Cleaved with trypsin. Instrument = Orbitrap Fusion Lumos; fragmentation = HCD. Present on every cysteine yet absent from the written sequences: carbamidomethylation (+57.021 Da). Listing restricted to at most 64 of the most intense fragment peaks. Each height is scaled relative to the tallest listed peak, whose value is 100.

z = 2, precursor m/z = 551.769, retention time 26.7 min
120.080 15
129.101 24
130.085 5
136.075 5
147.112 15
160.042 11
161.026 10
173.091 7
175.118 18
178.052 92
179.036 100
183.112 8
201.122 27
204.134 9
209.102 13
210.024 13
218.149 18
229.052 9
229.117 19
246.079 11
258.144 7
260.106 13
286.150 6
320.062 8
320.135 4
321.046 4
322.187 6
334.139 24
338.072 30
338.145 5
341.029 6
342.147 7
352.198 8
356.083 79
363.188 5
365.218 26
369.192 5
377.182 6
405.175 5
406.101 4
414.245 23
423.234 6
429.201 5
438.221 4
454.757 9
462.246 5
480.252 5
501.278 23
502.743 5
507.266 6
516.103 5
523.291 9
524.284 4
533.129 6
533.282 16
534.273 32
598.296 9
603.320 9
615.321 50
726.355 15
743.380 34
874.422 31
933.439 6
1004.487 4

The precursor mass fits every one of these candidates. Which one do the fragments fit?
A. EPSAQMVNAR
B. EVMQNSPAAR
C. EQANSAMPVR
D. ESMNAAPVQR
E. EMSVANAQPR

Best fit: B
Matching b and y ions: 1 for A, 7 for B, 1 for C, 1 for D and 1 for E.

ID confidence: very high
Peak annotations: 175.118: y1; 201.122: a2; 229.117: b2; 342.147: b3-H2O; 363.188: y7-H2O^2; 414.245: y4; 429.201: y8-NH3^2; 501.278: y5; 598.296: y6-NH3; 615.321: y6; 726.355: y7-NH3; 743.380: y7; 874.422: y8